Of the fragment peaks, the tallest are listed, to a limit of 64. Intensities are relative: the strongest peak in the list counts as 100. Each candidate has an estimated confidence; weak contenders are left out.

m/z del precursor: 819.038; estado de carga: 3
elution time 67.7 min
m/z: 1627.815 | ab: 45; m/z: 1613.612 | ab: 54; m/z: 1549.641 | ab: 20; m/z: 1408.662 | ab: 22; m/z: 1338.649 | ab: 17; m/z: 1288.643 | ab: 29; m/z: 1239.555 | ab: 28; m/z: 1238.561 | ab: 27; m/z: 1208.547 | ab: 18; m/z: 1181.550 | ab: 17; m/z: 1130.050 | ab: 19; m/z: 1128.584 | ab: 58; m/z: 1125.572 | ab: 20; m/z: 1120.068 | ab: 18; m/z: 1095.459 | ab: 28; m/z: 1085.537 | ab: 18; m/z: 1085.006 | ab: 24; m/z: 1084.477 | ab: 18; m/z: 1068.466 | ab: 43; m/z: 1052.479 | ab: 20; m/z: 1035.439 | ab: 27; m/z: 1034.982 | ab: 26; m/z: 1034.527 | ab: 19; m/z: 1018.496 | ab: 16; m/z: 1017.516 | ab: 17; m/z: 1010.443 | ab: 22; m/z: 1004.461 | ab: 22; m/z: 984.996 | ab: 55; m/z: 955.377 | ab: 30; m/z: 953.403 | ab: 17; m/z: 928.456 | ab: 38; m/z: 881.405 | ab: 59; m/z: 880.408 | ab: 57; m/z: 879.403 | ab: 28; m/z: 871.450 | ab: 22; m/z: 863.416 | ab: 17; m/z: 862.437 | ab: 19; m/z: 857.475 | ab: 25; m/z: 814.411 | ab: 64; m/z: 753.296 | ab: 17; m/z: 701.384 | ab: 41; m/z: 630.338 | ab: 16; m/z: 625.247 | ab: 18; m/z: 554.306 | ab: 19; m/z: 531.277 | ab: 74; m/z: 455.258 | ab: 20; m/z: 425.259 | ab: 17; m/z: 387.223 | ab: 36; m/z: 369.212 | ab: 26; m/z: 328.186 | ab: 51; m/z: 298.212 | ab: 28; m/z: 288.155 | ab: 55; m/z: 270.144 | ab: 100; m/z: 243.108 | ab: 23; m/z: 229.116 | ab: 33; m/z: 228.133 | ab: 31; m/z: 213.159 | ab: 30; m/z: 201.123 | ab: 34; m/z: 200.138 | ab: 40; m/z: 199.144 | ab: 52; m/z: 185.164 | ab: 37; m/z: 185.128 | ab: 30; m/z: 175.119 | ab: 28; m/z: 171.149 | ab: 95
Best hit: SSIVIDVKPWDDETNMSDM[Oxidation]EK
Conf.: 0.55
Neutral mass: 2454.092 Da
What each peak is: b3-H2O (270.144), b3 (288.155), b4-H2O (369.212), b4 (387.223), y5 (625.247), y18-CH4SO(2+) (1052.479), y18(2+) (1084.477), b12-NH3 (1338.649), y13 (1613.612)

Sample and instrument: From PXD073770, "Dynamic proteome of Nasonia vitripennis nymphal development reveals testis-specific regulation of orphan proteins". Species sampled: Nasonia vitripennis. Digestion enzyme: trypsin. Acquisition was done on Q Exactive HF.